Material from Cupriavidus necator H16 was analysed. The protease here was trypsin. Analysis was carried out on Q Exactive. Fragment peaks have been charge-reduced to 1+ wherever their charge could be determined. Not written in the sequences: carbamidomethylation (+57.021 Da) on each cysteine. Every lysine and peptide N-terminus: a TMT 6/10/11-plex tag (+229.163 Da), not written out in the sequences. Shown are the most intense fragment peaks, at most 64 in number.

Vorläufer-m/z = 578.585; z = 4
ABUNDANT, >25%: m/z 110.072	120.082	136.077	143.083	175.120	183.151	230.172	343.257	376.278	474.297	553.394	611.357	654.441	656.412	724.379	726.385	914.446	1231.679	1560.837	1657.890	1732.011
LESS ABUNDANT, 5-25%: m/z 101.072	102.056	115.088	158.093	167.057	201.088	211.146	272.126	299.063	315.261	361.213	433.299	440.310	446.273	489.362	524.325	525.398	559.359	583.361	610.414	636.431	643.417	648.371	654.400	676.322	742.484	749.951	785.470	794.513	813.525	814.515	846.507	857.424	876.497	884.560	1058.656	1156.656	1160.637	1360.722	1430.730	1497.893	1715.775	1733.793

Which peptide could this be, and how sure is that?
LPLTPLSEANHDYVRK
ID confidence: almost certain

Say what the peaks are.
376.278 is y(1), 794.513 is y(4), 1160.637 is y(7), 1231.679 is y(8), 1360.722 is y(9), 724.379 is y(10)²⁺, 1560.837 is y(11), 1657.890 is y(12), 343.257 is b(1), 440.310 is b(2), 553.394 is b(3), 654.441 is b(4), 446.273 is y(5)-H2O²⁺, 1430.730 is y(10)-NH3, 636.431 is b(4)-H2O, 315.261 is a(1), 525.398 is a(3), 102.056 is E immonium, 110.072 is H immonium, 136.077 is Y immonium, 230.172 is whole tag